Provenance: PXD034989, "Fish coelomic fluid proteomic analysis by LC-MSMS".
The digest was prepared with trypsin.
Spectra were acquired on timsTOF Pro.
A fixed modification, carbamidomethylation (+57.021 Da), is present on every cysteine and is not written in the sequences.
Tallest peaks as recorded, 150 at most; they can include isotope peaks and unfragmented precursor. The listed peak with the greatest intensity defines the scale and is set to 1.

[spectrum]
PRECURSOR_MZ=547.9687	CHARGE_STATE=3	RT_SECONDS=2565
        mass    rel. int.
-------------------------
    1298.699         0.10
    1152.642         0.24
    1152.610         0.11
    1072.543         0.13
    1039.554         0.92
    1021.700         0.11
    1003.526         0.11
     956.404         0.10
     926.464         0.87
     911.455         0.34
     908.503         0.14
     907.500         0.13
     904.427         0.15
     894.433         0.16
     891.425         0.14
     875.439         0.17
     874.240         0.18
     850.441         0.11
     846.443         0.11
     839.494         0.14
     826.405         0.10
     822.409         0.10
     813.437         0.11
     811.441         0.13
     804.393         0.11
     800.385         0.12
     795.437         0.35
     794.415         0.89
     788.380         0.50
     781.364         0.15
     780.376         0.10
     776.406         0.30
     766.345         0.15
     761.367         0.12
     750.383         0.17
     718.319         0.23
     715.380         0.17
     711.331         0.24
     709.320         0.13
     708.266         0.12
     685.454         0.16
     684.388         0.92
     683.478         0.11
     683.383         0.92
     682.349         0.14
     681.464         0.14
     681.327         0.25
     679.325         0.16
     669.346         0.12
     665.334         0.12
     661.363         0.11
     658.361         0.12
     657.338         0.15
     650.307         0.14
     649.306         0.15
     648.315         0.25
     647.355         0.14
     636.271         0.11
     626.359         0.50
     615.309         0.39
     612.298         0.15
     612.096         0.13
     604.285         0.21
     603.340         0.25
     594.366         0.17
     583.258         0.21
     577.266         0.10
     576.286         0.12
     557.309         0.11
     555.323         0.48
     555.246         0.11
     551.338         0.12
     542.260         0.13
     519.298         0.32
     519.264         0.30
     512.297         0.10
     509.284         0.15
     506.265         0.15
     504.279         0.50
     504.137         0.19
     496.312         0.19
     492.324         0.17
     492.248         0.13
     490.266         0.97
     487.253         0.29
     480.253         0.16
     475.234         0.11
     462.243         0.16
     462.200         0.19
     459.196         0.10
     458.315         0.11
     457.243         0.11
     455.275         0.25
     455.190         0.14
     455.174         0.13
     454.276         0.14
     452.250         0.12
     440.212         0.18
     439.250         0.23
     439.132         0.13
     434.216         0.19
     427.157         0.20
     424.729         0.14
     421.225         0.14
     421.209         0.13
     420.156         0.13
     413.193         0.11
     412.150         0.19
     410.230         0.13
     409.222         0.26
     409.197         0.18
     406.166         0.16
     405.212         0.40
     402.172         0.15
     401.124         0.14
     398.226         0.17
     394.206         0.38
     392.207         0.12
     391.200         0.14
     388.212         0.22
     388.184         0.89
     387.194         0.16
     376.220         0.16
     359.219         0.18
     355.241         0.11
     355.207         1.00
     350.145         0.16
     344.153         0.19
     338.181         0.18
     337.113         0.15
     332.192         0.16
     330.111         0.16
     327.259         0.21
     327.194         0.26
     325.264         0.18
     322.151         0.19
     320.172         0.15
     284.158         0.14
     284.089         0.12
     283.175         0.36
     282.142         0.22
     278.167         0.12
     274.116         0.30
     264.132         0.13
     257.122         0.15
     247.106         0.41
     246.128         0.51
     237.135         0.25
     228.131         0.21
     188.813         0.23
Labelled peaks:
mz,ion
355.21,y3 +HAK
454.28,y4 +V
555.32,y5 +T
278.17,y5^2
626.36,y6 +A
683.38,y7 +G
811.44,y8 +Q
926.46,y9 +D
1039.55,y10 +L
1152.64,y11 +L
658.36,y12^2 +Y
490.27,b4
603.34,b5 +L
338.18,y3-17
794.42,y8-17
813.44,b7-18
257.12,int(QGA)
405.21,int(QYL)
504.28,int(VQYL)
Proposed sequence: VVQYLLDQGATVHAK - almost certain
Error: -2.6 ppm
Intensity explained: 27%
Cleavages seen: 10 of 14
Measured neutral mass: 1640.884 Da
Order not shown by the fragments: V1-Q3, H13-K15